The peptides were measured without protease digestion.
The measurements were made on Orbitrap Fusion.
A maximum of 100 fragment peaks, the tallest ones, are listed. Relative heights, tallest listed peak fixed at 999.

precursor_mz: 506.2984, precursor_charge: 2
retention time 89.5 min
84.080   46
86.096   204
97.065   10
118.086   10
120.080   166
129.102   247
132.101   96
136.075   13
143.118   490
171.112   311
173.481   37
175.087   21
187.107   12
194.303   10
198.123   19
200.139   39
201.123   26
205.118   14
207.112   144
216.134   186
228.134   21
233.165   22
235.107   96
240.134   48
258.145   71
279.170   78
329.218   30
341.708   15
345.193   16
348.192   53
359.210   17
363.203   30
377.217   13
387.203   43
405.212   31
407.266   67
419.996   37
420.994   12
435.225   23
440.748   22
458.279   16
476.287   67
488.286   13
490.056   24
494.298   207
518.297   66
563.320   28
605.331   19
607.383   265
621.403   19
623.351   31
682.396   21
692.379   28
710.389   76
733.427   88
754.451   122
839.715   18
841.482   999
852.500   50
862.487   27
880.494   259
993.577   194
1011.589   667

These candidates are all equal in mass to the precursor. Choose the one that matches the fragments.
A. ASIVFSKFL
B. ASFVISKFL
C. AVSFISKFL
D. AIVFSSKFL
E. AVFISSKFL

C (AVSFISKFL). How many b and y ions does each candidate match? 9 for A, 11 for B, 15 for C, 9 for D and 11 for E.

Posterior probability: 99%
Fragment assignments: 84.080: imm(K-NH3), 86.096: imm(L/I), 120.080: imm(F), 132.101: y1+, 143.118: a2+, 171.112: b2+, 187.107: int. VS, 198.123: int. SK-H2O, 201.123: int. IS, 207.112: int. SF-CO, 216.134: int. SK, 235.107: int. SF, 240.134: b3-H2O+, 258.145: b3+, 279.170: y2+, 329.218: int. ISK, 345.193: int. SKF-H2O, 348.192: int. SFI, 363.203: int. SKF, 377.217: a4+, 387.203: b4-H2O+, 405.212: b4+, 407.266: y3+, 435.225: int. SFIS, 440.748: b8++, 476.287: y4-H2O+, 494.298: y4+, 518.297: b5+, 605.331: b6+, 607.383: y5+, 733.427: b7+, 754.451: y6+, 841.482: y7+, 852.500: a8+, 862.487: b8-H2O+, 880.494: b8+, 1011.589: p+